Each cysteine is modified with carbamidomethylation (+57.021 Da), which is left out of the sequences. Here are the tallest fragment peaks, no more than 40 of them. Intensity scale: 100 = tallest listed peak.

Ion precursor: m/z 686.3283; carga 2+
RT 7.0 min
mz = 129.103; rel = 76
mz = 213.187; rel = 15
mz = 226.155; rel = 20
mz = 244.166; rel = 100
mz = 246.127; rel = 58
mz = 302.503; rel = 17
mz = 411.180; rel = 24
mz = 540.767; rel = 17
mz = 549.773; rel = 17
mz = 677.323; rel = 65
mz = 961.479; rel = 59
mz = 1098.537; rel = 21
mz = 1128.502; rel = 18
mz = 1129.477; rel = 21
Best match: CIHTACQEKPK, very likely
Chemical formula: C56H94N18O18S2; Calculated mass: 1370.6435 Da; Error: -1.1 ppm; Bonds covered: 3 of 10; Protein match: Bifunctional glutamate/proline--tRNA ligase (A0A7M7QFY7); Location: 1687-1697; Protein's organism: Nasonia vitripennis; Neutral mass: 1370.642 Da
Peak labels:
y1-H2O: 129.103
y2-H2O: 226.155
y2: 244.166
a2: 246.127
b3: 411.180
y9-H2O^2+: 540.767
y9^2+: 549.773
precursor-H2O^2+: 677.323
y8: 961.479
y9: 1098.537
b9: 1128.502

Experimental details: The biological material was derived from Nasonia vitripennis. The peptides result from digestion with trypsin. Instrument | Q Exactive HF.